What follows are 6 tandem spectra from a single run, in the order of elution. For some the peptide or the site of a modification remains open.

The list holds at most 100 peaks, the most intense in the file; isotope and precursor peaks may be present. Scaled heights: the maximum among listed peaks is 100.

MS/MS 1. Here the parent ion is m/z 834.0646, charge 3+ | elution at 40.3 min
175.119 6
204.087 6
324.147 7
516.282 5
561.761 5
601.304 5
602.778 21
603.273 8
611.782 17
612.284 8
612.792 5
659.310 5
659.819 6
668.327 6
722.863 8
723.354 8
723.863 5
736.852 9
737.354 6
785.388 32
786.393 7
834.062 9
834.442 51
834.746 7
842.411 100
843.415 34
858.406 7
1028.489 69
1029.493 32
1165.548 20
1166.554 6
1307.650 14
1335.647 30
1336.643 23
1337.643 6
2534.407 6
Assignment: GNDHGRNEIGATLHWGPSPSQNR (high)
Modifications: none
Elemental formula: C104H158N38O35
Monoisotopic mass: 2499.1752 Da
Precursor mass error: -1.3 ppm
Explained intensity: 79%
Cleavages seen: 7 of 22
Neutral mass: 2499.172 Da
Annotated peaks: y1 (175.119); y5 (601.304); y7 (785.388); y8 (842.411); y9 (1028.489); y10 (1165.548); b12 2+ (611.782); b13 (1335.647); b13 2+ (668.327); b14 2+ (736.852); b16 2+ (858.406); b12-H2O 2+ (602.778); a13 (1307.650); precursor 3+ (834.062); internal-HW (324.147); b12 2+ isotope (612.284); b14 2+ isotope (737.354); y7 isotope (786.393); y8 isotope (843.415); y9 isotope (1029.493); y10 isotope (1166.554); b13 isotope (1336.643); b13 2nd isotope (1337.643)

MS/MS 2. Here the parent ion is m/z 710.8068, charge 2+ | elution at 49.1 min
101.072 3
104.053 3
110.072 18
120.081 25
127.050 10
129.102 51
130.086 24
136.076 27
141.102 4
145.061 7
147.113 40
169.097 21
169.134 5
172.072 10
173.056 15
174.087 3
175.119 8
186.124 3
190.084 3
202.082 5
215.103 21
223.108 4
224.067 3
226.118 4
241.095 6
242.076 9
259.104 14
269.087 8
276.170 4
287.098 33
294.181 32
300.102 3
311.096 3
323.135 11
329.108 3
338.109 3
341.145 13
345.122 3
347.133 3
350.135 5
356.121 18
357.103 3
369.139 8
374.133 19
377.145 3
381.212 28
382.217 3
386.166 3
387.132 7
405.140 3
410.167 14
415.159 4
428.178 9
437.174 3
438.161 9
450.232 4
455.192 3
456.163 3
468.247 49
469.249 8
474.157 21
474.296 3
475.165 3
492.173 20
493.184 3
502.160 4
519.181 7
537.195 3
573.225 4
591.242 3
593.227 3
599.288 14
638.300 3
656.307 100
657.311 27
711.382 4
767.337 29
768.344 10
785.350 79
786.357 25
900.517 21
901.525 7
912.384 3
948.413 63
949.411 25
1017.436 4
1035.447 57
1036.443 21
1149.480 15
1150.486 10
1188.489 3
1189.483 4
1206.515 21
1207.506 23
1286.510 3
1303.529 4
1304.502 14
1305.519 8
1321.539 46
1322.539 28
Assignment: VN(+0.98)GNSYEGMSSFK (very high)
Modifications: deamidation on N2
Elemental formula: C60H89N15O23S
Monoisotopic mass: 1419.5976 Da
Precursor mass error: +1.0 ppm
Explained intensity: 74%
Cleavages seen: 12 of 12
Neutral mass: 1419.599 Da
Annotated peaks: y1 (147.113); y2 (294.181); y3 (381.212); y4 (468.247); y5 (599.288); y6 (656.307); y7 (785.350); y8 (948.413); y9 (1035.447); y10 (1149.480); y11 (1206.515); y12 (1321.539); b2 (215.103); b4 (386.166); y1-H2O (129.102); y1-NH3 (130.086); y2-H2O (276.170); y4-H2O (450.232); y6-H2O (638.300); y7-H2O (767.337); y9-H2O (1017.436); y11-H2O (1188.489); y11-NH3 (1189.483); y12-H2O (1303.529); y12-NH3 (1304.502); b4-NH3 (369.139); b5-H2O (455.192); internal-N(+0.98)G-CO (145.061); internal-GN (172.072); internal-N(+0.98)G (173.056); internal-NS-CO (174.087); internal-NS (202.082); internal-GNS-H2O (241.095); internal-GNS (259.104); internal-N(+0.98)GN (287.098); internal-YEG (350.135); internal-N(+0.98)GNS (374.133); immonium M (104.053); immonium F (120.081); immonium Y (136.076); y3 isotope (382.217); y4 isotope (469.249); y6 isotope (657.311); y7-H2O isotope (768.344); y7 isotope (786.357); y8 isotope (949.411); y9 isotope (1036.443); y10 isotope (1150.486); y12 isotope (1322.539)

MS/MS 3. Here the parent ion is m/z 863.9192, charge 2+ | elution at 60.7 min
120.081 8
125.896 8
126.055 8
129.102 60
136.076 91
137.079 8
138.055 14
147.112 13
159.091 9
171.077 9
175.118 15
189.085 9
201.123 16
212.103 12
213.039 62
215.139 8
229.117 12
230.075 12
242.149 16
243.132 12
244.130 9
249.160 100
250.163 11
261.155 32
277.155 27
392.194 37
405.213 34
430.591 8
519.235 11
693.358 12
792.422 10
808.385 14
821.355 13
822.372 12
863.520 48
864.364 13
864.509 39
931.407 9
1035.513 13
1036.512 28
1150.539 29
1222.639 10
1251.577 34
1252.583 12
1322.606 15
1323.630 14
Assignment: YLQATN(+0.98)NLDSTIMNK (high) / YLQATNN(+0.98)LDSTIMNK (very low)
Modifications: deamidation on N6
Elemental formula: C73H119N19O27S
Monoisotopic mass: 1725.8244 Da
Precursor mass error: -0.3 ppm
Explained intensity: 62%
Cleavages seen: 10 of 14
Neutral mass: 1725.824 Da
Annotated peaks (best match): y1 (147.112); y2 (261.155); y3 (392.194); y6 (693.358); y7 (808.385); y9 (1035.513); y10 (1150.539); y11 (1251.577); b2 (277.155); b3 (405.213); y1-H2O (129.102); y2-NH3 (244.130); a2 (249.160); internal-ST-H2O (171.077); internal-ST (189.085); internal-LD-CO (201.123); internal-TI (215.139); internal-LD (229.117); internal-N(+0.98)N (230.075); internal-LQ (242.149); immonium Y (136.076); immonium Y isotope (137.079); a2 isotope (250.163); y11 isotope (1252.583)

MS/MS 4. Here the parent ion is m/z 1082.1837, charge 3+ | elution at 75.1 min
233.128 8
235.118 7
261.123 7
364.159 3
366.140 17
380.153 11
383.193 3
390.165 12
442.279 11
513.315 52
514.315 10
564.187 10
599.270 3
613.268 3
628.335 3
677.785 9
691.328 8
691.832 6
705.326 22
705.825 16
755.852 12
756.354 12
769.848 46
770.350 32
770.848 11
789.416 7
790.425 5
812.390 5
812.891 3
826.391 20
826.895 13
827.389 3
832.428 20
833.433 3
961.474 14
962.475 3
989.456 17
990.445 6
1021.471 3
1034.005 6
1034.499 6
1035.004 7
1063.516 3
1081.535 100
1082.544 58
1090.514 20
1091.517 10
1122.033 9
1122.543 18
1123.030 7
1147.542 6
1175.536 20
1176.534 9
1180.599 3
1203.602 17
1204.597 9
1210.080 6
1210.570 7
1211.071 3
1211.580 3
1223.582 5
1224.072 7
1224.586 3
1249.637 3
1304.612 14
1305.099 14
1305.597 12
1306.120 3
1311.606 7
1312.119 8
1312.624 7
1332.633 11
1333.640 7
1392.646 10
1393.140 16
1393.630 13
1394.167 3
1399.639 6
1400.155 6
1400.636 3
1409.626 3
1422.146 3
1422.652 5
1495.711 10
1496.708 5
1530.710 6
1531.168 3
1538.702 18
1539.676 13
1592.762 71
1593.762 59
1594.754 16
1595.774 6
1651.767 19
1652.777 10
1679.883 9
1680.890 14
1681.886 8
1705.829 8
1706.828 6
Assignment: IASESEESRWPHEIPYEIEEGFDAPGIR as its M+1 isotope (very high)
Modifications: none
Elemental formula: C144H211N37O49
Monoisotopic mass: 3242.5156 Da
Explained intensity: 58%
Cleavages seen: 15 of 27
Neutral mass: 3243.529 Da (M+1 peak)
Annotated peaks: y4 (442.279); y5 (513.315); y6 (628.335); y8 (832.428); y9 (961.474); y10 (1090.514); y11 (1203.602); y12 (1332.633); y13 (1495.711); y14 (1592.762); y15 (1705.829); y24 2+ (1422.146); b9 (989.456); b10 (1175.536); b12 (1409.626); b12 2+ (705.326); b13 (1538.702); b13 2+ (769.848); b14 (1651.767); b14 2+ (826.391); b4-H2O (383.193); b6-H2O (599.270); b24-H2O 2+ (1392.646); a10 (1147.542); internal-PY-CO (233.128); internal-PH (235.118); internal-PY (261.123); internal-PHE (364.159); internal-PYE (390.165); y5 isotope (514.315); b12 2+ isotope (705.825); b13 2+ isotope (770.350); b13 2+ 2nd isotope (770.848); b14 2+ isotope (826.895); b14 2+ 2nd isotope (827.389); y8 isotope (833.433); y9 isotope (962.475); y10 isotope (1091.517); b10 isotope (1176.534); y11 isotope (1204.597); y12 isotope (1333.640); b24-H2O 2+ isotope (1393.140); b24-H2O 2+ 2nd isotope (1393.630); y24 2+ isotope (1422.652); y13 isotope (1496.708); y14 isotope (1593.762); y14 2nd isotope (1594.754); b14 isotope (1652.777); y15 isotope (1706.828)

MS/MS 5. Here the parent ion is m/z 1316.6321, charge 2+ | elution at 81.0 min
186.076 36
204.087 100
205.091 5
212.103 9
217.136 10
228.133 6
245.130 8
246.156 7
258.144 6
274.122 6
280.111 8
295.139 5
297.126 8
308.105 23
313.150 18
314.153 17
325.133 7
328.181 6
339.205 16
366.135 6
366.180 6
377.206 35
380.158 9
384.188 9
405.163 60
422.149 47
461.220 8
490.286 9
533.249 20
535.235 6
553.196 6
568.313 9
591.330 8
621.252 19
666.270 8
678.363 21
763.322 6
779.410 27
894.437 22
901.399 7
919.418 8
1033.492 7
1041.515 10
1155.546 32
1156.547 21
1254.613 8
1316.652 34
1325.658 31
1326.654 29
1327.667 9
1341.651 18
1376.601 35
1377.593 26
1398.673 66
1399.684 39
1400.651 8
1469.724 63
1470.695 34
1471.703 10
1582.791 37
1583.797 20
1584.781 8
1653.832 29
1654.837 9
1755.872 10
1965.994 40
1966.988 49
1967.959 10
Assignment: MLC(+57.02)FNPNTALAGSVNFDTSTITEK as its M+1 isotope (very high)
Modifications: carbamidomethylation on C3
Elemental formula: C113H179N29O39S2
Monoisotopic mass: 2630.2356 Da
Explained intensity: 59%
Cleavages seen: 18 of 23
Neutral mass: 2631.250 Da (M+1 peak)
Annotated peaks: y3 (377.206); y4 (490.286); y5 (591.330); y6 (678.363); y7 (779.410); y8 (894.437); y9 (1041.515); y10 (1155.546); y11 (1254.613); y12 (1341.651); y13 (1398.673); y14 (1469.724); y15 (1582.791); y16 (1653.832); y19 (1965.994); b2 (245.130); b3 (405.163); b5 (666.270); b6 (763.322); y2-H2O (258.144); a2 (217.136); internal-NP (212.103); internal-LC(+57.02) (274.122); internal-C(+57.02)F-CO (280.111); internal-PNT-H2O (295.139); internal-C(+57.02)F (308.105); internal-PNT (313.150); internal-PNTA (384.188); internal-C(+57.02)FN (422.149); internal-LC(+57.02)FN (535.235); y10 isotope (1156.547); y13 isotope (1399.684); y15 isotope (1583.797); y16 isotope (1654.837); y19 isotope (1966.988)

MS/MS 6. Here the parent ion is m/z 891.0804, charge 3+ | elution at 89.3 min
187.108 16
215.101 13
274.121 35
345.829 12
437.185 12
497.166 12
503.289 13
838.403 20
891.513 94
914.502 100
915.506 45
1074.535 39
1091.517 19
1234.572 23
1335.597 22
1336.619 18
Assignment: DVFM(+15.99)SDPILGMITC(+57.02)C(+57.02)PSNLGTGLR as its M+1 isotope (low) / DVFMSDPILGM(+15.99)ITC(+57.02)C(+57.02)PSNLGTGLR as its M+1 isotope (very low)
Neutral mass: 2670.219 Da (M+1 peak)
Annotated peaks (best match): y5 (503.289); y9 (914.502); y10 (1074.535); y11 (1234.572); y12 (1335.597); b2 (215.101); b10 (1091.517); a2 (187.108); internal-FM(+15.99)SD (497.166); y9 isotope (915.506)

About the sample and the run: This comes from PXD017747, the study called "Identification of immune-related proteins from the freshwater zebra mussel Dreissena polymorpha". The sample was prepared from Dreissena polymorpha. Cleaved with trypsin. Data were collected on Q Exactive HF.